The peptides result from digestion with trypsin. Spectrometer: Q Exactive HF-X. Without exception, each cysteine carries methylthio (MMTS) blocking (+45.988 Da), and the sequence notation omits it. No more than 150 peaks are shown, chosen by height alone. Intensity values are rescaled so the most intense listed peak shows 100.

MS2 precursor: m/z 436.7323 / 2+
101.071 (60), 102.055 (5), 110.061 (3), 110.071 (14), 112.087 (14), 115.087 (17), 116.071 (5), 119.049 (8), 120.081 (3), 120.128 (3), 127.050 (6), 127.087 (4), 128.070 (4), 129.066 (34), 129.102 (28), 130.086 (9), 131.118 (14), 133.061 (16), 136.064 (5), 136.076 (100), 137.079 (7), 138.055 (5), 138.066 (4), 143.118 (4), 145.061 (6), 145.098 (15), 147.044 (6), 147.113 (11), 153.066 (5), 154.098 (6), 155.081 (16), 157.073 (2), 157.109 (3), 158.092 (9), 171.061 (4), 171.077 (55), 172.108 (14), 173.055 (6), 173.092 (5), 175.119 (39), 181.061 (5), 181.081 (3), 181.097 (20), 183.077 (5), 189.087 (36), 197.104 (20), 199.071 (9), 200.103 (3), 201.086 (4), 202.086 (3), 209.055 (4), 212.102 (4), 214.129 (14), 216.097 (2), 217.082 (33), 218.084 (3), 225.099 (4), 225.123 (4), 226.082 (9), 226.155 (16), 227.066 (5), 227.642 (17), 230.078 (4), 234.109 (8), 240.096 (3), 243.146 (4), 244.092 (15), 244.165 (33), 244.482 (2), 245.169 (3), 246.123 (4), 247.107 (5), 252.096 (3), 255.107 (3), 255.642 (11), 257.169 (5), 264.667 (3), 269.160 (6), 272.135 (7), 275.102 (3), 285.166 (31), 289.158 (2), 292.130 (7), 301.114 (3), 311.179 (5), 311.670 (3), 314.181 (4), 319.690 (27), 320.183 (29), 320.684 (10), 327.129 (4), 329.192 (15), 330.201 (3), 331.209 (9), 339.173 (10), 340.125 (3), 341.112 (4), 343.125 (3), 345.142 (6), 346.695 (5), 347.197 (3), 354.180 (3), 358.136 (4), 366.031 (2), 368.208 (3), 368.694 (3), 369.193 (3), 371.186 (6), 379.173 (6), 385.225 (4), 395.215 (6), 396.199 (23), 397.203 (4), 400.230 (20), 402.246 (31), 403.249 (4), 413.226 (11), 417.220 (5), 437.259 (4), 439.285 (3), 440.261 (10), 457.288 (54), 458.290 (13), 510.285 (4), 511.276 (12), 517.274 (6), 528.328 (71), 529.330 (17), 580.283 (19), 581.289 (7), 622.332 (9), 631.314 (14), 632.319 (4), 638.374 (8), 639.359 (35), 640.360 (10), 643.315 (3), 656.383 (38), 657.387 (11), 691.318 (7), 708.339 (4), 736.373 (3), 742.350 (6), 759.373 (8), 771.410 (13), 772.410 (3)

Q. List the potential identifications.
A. TDQAGRPK
Reliability: 99%

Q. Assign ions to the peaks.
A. 101.071: immonium Q | 112.087: immonium R-NH3 | 129.102: y1-H2O | 130.086: y1-NH3 | 147.113: y1 | 189.087: a2 | 199.071: b2-H2O | 217.082: b2 | 218.084: b2 isotope | 226.155: y2-H2O | 244.165: y2 | 245.169: y2 isotope | 264.667: y5 2+ | 285.166: int(AGR) | 320.183: y6-NH3 2+ | 320.684: y6-NH3 2+ isotope | 327.129: b3-H2O | 345.142: b3 | 413.226: int(QAGR) | 440.261: y4-NH3 | 457.288: y4 | 458.290: y4 isotope | 528.328: y5 | 529.330: y5 isotope | 639.359: y6-NH3 | 640.360: y6-NH3 isotope | 656.383: y6 | 657.387: y6 isotope | 708.339: b7-H2O | 771.410: y7 | 772.410: y7 isotope

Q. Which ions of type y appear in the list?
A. y1, y2, y4, y5, y6 and y7.

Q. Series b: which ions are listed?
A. b2 and b3.

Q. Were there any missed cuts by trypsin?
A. Count: 0.

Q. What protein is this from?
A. DNA replication licensing factor MCM5 (MCM5, P33992), residues 199 to 206.